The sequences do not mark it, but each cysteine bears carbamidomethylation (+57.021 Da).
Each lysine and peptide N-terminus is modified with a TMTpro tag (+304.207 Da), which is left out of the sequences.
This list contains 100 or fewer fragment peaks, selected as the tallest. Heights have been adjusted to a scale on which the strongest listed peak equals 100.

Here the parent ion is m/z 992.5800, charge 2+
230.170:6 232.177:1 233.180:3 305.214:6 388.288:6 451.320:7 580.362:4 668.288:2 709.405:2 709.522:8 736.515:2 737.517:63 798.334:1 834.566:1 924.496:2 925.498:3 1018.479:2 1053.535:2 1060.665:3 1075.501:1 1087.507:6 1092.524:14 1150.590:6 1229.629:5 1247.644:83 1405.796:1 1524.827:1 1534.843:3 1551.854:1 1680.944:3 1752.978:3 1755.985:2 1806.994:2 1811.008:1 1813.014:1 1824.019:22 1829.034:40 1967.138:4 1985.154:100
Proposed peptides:
1. KPPESQEEK (firm, 99%)
Formula: C69[13C]21H149N15[15N]6O27
Calculated monoisotopic mass: 1983.1458 Da
Precursor error: -0.2 ppm
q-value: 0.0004
Precursor neutral mass: 1983.145 Da
Peak identities:
305.214  intact tag
451.320  y1
580.362  y2
668.288  PPESQE internal
709.405  y3
709.522  a1
737.517  b1
834.566  b2
924.496  y5
925.498  y5 M+1
1053.535  y6
1060.665  b4
1150.590  y7
1229.629  y8-H2O
1247.644  y8

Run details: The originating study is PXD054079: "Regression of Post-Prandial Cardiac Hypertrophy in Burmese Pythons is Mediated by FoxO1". Species: Python bivittatus. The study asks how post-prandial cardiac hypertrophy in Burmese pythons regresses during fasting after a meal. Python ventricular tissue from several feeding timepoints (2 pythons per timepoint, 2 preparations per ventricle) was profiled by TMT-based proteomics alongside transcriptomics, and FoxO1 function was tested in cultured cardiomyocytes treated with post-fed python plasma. Recorded for this sample: material: heart ventricle tissue; mixed: pooled feeding timepoints (TMT multiplex). The peptides come from proteins digested with trypsin. Measurements were performed with Q Exactive HF-X as the instrument. Processing: isotope clusters collapsed and converted to charge 1; other peaks left as measured.